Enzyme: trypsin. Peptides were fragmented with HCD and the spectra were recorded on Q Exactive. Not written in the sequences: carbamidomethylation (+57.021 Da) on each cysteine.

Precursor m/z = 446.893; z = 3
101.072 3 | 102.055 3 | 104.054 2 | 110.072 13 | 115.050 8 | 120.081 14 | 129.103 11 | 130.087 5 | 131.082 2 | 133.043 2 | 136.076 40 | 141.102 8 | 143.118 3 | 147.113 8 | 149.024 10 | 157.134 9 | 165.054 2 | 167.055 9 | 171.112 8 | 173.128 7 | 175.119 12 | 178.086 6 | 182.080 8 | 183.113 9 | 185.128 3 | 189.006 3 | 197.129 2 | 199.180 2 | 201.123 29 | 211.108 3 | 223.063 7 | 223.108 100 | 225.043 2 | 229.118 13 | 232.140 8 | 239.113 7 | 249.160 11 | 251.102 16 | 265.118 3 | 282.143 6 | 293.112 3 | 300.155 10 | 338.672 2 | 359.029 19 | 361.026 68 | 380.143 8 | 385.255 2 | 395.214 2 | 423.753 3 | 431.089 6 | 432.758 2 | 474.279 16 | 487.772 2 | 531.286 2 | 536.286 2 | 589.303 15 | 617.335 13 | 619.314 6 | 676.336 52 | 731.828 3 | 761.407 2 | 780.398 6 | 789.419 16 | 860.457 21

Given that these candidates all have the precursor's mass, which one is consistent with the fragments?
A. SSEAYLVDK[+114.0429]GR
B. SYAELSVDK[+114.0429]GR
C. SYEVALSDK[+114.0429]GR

Final answer: C, SYEVALSDK[+114.0429]GR. Matched b and y fragment ions: 4 for A, 5 for B and 11 for C.

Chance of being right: 99%
Identified fragments: [(175.12, "y1+"), (232.14, "y2+"), (474.28, "y3+"), (589.30, "y4+"), (676.34, "y5+"), (338.67, "y5++"), (789.42, "y6+"), (395.21, "y6++"), (860.46, "y7+"), (251.10, "b2+"), (380.14, "b3+"), (223.11, "a2+"), (143.12, "int(VA-CO)"), (157.13, "int(AL-CO)"), (171.11, "int(VA)"), (173.13, "int(LS-CO)"), (183.11, "int(LS-H2O)"), (185.13, "int(AL)"), (201.12, "int(LS)"), (211.11, "int(EV-H2O)"), (229.12, "int(EV)"), (265.12, "int(YE-CO)"), (282.14, "int(EVA-H2O)"), (293.11, "int(YE)"), (300.16, "int(EVA)"), (102.06, "immonium E"), (136.08, "immonium Y")]